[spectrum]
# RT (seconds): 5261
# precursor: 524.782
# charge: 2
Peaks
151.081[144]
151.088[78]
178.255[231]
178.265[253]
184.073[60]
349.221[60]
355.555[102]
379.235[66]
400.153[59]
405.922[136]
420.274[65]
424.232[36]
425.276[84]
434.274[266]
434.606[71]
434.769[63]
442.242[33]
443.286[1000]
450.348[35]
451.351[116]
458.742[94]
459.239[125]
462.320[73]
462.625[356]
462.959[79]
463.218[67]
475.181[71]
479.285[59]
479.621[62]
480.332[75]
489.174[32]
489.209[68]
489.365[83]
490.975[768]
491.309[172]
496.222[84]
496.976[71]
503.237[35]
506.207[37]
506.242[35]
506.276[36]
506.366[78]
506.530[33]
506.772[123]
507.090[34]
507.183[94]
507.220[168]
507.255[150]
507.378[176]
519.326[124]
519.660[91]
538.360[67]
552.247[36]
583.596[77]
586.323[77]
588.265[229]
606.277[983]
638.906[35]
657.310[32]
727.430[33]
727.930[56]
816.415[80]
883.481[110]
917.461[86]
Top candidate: EESFIPLTI
ID confidence: fairly high
Runners-up: nothing close
Modifications: none; Molecular formula: C49H77N9O16; Matched intensity: 31%; Protein's organism: Homo sapiens; Residues whose order the peaks leave open: E1-I5, P6-L7
Peak annotations: y4-H2O 425.276; y4 443.286; b4-H2O 475.181; y5-H2O 538.360; b5-H2O 588.265; b5 606.277; b7 816.415; b8 917.461

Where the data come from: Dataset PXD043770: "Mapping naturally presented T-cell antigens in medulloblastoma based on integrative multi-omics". The biological source of the sample is Homo sapiens. Experimental condition: material: brain tumor tissue; clinical group: medulloblastoma; extract: HLA class I immunoprecipitation (W6/32). Note that the peptides were measured with no protease digestion. These are CID spectra acquired on Orbitrap Fusion Lumos.